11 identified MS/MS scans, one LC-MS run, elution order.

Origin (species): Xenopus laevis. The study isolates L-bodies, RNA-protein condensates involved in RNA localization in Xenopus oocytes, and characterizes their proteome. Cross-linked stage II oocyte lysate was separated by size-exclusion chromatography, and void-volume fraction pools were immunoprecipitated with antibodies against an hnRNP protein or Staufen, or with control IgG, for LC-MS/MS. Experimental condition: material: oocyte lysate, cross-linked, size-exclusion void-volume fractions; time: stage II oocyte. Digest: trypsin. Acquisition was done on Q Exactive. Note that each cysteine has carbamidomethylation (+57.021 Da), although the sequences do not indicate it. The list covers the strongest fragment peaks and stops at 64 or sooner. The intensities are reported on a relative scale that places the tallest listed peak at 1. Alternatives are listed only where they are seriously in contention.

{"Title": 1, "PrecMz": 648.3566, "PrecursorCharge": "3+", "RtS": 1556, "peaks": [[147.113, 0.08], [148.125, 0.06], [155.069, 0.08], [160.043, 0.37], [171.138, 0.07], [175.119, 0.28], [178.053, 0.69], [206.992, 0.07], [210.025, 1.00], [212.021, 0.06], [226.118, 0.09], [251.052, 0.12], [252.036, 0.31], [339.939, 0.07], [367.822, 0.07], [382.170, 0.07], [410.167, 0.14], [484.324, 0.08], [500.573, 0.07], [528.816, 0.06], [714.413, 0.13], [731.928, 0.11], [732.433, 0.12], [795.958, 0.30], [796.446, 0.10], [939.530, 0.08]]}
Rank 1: (pyro)-QGSPGAAARPKPQTEVPLR
Confidence: 0.90
Modified residues: cyclisation to pyroglutamate on the N-terminus; Theoretical neutral mass: 1942.0385 Da; Cleavages seen: 7 of 18; Observed mass: 1942.048 Da
Peak annotations: 175.119: y1, 226.118: PGA internal, 382.170: a5, 410.167: b5, 484.324: y4, 714.413: y6, 731.928: y13++, 732.433: y13++ 13C, 795.958: y15++, 939.530: y8

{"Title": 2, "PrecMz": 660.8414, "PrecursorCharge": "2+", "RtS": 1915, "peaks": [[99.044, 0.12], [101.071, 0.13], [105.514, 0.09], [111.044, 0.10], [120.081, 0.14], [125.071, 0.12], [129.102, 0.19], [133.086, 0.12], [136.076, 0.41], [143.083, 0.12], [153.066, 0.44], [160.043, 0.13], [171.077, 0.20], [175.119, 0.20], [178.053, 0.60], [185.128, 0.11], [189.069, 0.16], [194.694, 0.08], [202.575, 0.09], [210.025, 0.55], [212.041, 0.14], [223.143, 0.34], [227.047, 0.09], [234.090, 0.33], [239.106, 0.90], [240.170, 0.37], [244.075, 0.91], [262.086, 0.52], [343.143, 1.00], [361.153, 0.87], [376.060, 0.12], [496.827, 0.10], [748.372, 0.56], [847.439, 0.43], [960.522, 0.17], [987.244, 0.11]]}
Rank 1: CTVIVCTAVAAR
Confidence: 0.90
Modified residues: only the fixed ones; Theoretical neutral mass: 1319.6690 Da; Cleavages seen: 5 of 11; Observed mass: 1319.668 Da
Peak annotations: 143.083: AA internal, 175.119: y1, 234.090: a2, 244.075: b2-H2O, 262.086: b2, 343.143: b3-H2O, 361.153: b3, 748.372: y7, 847.439: y8, 960.522: y9

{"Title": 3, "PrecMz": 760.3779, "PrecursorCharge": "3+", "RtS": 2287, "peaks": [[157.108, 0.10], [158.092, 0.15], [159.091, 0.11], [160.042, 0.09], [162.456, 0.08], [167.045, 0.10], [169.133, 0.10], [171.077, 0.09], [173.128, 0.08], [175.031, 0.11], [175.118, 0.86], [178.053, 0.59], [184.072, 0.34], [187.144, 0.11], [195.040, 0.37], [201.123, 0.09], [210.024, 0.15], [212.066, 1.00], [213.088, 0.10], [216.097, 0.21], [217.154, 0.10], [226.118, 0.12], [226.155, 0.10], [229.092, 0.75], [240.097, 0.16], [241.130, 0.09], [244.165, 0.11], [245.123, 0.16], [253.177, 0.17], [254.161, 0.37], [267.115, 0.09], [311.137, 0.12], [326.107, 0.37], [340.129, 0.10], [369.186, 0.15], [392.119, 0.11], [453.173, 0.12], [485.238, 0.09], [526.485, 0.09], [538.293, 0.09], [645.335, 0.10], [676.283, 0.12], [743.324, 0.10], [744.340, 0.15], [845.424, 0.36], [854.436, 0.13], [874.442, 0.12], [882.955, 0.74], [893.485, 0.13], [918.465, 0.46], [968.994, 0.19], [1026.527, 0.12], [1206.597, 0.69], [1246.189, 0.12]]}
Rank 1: NNNTAGPFTRPSEQLNYLSR
Confidence: 0.90
Modified residues: none; Theoretical neutral mass: 2278.1091 Da; Cleavages seen: 9 of 19; Observed mass: 2278.112 Da
Peak annotations: 157.108: y1-H2O, 158.092: y1-NH3, 173.128: LS-CO internal, 175.118: y1, 201.123: LS internal, 212.066: b2-NH3, 216.097: NT internal, 226.118: AGP internal, 229.092: b2, 245.123: y2-NH3, 254.161: RP internal, 326.107: b3-NH3, 538.293: y4, 845.424: y14-H2O++, 854.436: y14++, 874.442: y15-NH3++, 882.955: y15++, 893.485: y7, 918.465: y16++, 968.994: y17++, 1206.597: y10

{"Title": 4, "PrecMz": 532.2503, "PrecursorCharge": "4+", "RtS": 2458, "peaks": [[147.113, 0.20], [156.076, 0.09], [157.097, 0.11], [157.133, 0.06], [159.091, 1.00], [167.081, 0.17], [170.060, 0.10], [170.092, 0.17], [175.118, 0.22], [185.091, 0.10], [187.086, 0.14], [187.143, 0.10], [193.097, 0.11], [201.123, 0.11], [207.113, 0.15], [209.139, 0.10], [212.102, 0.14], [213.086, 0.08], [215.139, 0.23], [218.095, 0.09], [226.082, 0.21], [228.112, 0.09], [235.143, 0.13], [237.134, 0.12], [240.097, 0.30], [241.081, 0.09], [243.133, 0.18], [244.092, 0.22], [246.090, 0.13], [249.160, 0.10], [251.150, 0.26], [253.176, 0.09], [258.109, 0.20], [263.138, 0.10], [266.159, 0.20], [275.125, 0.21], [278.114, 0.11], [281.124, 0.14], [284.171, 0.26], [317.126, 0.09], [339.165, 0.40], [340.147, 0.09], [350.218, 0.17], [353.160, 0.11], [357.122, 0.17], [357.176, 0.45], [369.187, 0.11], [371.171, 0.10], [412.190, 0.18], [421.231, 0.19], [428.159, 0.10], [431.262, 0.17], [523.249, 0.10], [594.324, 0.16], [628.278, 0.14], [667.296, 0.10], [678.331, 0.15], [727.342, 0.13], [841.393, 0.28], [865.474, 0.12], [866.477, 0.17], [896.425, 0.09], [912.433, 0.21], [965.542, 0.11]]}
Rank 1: QEVPSWLENMAYEQHHK
Confidence: 0.99
Modified residues: none; Theoretical neutral mass: 2124.9687 Da; Cleavages seen: 9 of 16; Observed mass: 2124.972 Da
Peak annotations: 147.113: y1, 159.091: W immonium, 240.097: b2-H2O, 241.081: b2-NH3, 258.109: b2, 266.159: y2-H2O, 284.171: y2, 317.126: NMA internal, 339.165: b3-H2O, 340.147: b3-NH3, 353.160: PSW-H2O internal, 357.176: b3, 371.171: PSW internal, 412.190: y6-H2O++, 421.231: y3, 523.249: b5-H2O, 678.331: y5, 727.342: b6, 841.393: y6, 912.433: y7

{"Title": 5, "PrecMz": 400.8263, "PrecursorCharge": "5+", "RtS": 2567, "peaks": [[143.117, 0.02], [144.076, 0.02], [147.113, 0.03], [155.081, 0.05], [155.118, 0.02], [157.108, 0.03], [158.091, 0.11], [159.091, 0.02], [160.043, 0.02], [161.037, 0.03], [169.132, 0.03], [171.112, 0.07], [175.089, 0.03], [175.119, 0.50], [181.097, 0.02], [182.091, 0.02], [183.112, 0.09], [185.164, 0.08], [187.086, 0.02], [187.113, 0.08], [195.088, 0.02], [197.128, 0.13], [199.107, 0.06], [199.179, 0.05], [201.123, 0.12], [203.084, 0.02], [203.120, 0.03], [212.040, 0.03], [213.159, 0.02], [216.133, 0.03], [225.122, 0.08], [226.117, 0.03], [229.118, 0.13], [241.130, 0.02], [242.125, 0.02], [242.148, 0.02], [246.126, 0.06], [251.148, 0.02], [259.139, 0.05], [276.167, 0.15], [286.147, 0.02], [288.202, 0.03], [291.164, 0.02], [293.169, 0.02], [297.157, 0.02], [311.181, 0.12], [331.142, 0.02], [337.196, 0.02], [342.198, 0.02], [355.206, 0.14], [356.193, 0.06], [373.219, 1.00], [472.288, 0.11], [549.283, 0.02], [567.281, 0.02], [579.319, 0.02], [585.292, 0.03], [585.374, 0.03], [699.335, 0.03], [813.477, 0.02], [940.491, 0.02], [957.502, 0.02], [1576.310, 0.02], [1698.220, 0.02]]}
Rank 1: LDLKKDCIQAMVIVPTR
Confidence: 0.90
Modified residues: only the fixed ones; Theoretical neutral mass: 1999.0958 Da; Cleavages seen: 7 of 16; Observed mass: 1999.095 Da
Peak annotations: 157.108: y1-H2O, 158.091: y1-NH3, 169.132: VP-CO internal, 171.112: PT-CO internal, 175.089: AM-CO internal, 175.119: y1, 181.097: PT-H2O internal, 185.164: VI-CO internal, 187.113: y3++, 197.128: VP internal, 199.107: PT internal, 201.123: a2, 203.084: AM internal, 213.159: VI internal, 229.118: b2, 242.148: IQ internal, 259.139: y2-NH3, 276.167: y2, 331.142: QAM internal, 342.198: b3, 355.206: y3-H2O, 356.193: y3-NH3, 373.219: y3, 472.288: y4, 549.283: b9-NH3++, 585.374: y5

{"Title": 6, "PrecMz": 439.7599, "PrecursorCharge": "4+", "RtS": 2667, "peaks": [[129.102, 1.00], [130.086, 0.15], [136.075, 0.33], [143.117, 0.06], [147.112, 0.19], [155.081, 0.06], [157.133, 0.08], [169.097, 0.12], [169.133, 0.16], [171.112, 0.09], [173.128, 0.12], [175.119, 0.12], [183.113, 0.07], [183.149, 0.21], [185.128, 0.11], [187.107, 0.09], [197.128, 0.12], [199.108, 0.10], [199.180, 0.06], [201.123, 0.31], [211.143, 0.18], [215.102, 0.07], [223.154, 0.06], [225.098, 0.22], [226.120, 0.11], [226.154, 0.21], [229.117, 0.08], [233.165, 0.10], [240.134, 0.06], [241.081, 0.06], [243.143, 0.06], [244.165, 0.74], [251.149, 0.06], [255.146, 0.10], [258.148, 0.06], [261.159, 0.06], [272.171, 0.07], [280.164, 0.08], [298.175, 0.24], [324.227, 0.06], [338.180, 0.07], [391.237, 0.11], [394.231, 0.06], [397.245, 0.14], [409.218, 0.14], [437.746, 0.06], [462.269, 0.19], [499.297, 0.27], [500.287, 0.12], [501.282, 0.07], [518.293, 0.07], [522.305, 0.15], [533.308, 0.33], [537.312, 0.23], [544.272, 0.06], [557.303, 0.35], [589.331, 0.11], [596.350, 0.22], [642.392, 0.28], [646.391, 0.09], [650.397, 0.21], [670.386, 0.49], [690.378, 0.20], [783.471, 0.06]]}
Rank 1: VDLKPLLSSLTANKEK
Confidence: 0.90
Modified residues: none; Theoretical neutral mass: 1755.0142 Da; Cleavages seen: 5 of 15; Observed mass: 1755.010 Da
Peak annotations: 129.102: y1-H2O, 130.086: y1-NH3, 147.112: y1, 187.107: a2, 215.102: b2, 258.148: y2-H2O, 500.287: y4-H2O, 518.293: y4, 537.312: b15+++, 589.331: y5, 690.378: y6

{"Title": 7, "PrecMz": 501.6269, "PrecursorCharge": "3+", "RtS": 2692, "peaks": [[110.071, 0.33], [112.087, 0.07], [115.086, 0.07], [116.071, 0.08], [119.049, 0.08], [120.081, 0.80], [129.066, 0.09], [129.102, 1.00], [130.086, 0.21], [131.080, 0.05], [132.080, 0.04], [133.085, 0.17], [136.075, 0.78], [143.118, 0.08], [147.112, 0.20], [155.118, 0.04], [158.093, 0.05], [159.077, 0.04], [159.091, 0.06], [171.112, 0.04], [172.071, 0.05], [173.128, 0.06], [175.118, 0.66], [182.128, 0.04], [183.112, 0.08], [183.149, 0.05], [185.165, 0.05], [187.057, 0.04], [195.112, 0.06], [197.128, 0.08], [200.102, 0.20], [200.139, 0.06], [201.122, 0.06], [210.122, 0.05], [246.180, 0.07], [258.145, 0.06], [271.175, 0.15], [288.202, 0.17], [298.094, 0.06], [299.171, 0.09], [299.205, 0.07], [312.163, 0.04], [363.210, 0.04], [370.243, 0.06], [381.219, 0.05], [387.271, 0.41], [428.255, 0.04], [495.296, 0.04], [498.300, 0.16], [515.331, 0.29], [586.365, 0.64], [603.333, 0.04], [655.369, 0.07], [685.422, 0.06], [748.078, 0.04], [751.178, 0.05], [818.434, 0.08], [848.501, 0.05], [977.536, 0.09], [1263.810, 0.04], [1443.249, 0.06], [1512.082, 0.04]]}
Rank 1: AGVGLKEYVAQVLR
Confidence: 0.99
Modified residues: none; Theoretical neutral mass: 1501.8617 Da; Cleavages seen: 9 of 13; Observed mass: 1501.859 Da
Peak annotations: 112.087: R-NH3 immonium, 129.066: b2, 136.075: Y immonium, 143.118: GL-CO internal, 158.093: y1-NH3, 171.112: GL internal, 175.118: y1, 200.102: AQ internal, 200.139: a3, 210.122: b3-H2O, 258.145: KE internal, 271.175: y2-NH3, 288.202: y2, 299.171: VAQ internal, 299.205: GLK internal, 370.243: y3-NH3, 387.271: y3, 498.300: y4-NH3, 515.331: y4, 586.365: y5, 655.369: b7, 685.422: y6, 818.434: b8, 848.501: y7, 977.536: y8

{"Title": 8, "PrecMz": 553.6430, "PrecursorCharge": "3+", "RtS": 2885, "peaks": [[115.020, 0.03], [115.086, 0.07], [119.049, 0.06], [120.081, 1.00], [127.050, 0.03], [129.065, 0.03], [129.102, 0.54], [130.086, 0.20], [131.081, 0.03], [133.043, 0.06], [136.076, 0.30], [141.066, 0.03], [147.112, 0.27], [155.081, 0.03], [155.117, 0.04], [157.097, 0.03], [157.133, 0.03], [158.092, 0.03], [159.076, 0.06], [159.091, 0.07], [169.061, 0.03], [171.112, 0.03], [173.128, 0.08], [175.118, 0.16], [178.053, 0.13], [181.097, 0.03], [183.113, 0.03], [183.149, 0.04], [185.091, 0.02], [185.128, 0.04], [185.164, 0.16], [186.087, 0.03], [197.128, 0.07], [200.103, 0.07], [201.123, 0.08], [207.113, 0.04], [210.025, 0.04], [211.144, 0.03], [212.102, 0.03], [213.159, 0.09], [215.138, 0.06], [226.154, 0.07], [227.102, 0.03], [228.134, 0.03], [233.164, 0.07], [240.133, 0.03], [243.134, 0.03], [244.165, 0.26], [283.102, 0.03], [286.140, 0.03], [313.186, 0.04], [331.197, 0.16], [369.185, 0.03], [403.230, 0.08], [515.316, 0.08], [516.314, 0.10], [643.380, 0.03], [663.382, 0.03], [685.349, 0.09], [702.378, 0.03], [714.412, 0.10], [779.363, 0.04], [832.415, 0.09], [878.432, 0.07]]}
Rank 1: KQELDAFLAQAISPK
Confidence: 0.99
Modified residues: none; Theoretical neutral mass: 1657.9039 Da; Cleavages seen: 8 of 14; Observed mass: 1657.907 Da
Peak annotations: 120.081: b2-H2O++, 129.102: y1-H2O, 130.086: y1-NH3, 147.112: y1, 157.097: y3-H2O++, 157.133: LA-CO internal, 173.128: IS-CO internal, 183.113: IS-H2O internal, 185.091: b3-NH3++, 185.128: LA internal, 200.103: AQ internal, 201.123: IS internal, 215.138: EL-CO internal, 226.154: y2-H2O, 240.133: b2-NH3, 243.134: EL internal, 244.165: y2, 313.186: y3-H2O, 331.197: y3, 403.230: AFLA internal, 515.316: y5, 643.380: y6, 685.349: b6, 714.412: y7, 832.415: b7

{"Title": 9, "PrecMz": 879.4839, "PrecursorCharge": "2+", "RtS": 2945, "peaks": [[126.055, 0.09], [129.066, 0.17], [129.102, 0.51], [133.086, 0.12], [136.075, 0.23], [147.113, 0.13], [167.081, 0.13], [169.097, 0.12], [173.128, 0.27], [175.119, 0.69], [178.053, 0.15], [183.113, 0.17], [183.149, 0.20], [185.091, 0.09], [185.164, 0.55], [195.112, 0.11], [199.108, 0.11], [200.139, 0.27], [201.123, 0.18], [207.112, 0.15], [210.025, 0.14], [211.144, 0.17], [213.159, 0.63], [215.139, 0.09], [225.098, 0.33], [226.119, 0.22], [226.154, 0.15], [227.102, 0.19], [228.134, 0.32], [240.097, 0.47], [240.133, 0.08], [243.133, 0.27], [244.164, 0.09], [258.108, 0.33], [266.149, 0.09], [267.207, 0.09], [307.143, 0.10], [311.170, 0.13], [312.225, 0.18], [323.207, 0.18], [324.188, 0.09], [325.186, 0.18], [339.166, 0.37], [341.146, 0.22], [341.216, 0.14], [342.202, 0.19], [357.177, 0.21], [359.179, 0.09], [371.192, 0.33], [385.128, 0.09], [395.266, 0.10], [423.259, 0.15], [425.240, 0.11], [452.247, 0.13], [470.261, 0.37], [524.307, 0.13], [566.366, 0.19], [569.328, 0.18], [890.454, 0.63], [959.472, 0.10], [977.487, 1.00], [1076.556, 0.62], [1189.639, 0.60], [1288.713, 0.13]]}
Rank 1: VLEQVLVSPLTSTTDR
Confidence: 0.99
Modified residues: none; Theoretical neutral mass: 1756.9571 Da; Cleavages seen: 8 of 15; Observed mass: 1756.953 Da
Peak annotations: 175.119: y1, 185.164: a2, 213.159: b2, 312.225: VLV internal, 324.188: b3-H2O, 339.166: EQV-H2O internal, 341.216: QVL internal, 342.202: b3, 357.177: EQV internal, 371.192: LEQ internal, 452.247: b4-H2O, 470.261: b4, 569.328: b5, 890.454: y8, 959.472: y9-H2O, 977.487: y9, 1076.556: y10, 1189.639: y11, 1288.713: y12

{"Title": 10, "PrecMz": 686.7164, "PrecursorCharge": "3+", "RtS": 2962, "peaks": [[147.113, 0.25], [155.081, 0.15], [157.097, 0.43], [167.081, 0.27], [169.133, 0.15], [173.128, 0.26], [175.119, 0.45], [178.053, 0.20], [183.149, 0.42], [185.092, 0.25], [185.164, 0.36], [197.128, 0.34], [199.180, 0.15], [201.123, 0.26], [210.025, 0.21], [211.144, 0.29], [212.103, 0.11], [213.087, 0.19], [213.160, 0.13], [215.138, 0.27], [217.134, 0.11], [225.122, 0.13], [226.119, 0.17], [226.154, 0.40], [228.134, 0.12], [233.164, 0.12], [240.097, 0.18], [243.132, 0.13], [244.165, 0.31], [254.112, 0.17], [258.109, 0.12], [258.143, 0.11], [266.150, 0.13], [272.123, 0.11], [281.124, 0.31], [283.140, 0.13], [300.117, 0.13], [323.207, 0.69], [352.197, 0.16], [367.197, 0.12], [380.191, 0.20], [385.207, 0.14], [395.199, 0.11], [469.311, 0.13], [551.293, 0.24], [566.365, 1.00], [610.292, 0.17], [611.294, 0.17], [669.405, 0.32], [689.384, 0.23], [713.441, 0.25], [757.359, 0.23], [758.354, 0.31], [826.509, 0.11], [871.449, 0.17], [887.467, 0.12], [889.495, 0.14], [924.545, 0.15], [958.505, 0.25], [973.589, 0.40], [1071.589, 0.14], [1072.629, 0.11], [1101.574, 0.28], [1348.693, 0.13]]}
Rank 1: VLPSSLINYIAENKVNQR
Confidence: 0.90
Modified residues: none; Theoretical neutral mass: 2057.1269 Da; Cleavages seen: 6 of 17; Observed mass: 2057.127 Da
Peak annotations: 175.119: y1, 185.164: a2, 213.160: b2, 887.467: y7, 958.505: y8, 1071.589: y9, 1348.693: y11

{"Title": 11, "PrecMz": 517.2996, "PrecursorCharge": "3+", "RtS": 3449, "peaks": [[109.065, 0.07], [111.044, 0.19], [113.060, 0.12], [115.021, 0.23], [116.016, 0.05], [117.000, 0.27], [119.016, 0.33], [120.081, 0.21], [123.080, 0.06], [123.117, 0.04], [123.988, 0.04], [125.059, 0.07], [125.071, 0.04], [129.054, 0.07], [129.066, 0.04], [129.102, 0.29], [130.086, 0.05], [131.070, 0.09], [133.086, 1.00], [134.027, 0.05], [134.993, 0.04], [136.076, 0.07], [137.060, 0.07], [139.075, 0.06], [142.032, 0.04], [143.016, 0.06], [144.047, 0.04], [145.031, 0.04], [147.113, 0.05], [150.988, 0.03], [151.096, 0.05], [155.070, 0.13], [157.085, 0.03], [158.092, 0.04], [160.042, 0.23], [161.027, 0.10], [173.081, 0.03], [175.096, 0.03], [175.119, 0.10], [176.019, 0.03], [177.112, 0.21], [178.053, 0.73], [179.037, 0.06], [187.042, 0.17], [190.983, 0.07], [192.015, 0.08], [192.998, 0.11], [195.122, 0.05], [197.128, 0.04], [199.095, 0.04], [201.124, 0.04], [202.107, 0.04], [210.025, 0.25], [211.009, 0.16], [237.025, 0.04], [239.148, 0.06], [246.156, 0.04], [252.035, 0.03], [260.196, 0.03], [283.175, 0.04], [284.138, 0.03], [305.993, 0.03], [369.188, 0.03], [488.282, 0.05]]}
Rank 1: GALFKPWLFTEIK
Confidence: 0.90
Modified residues: none; Theoretical neutral mass: 1548.8704 Da; Cleavages seen: 4 of 12; Observed mass: 1548.877 Da
Peak annotations: 120.081: F immonium, 129.066: b2, 129.102: y1-H2O, 130.086: y1-NH3, 147.113: y1, 195.122: y3++, 260.196: y2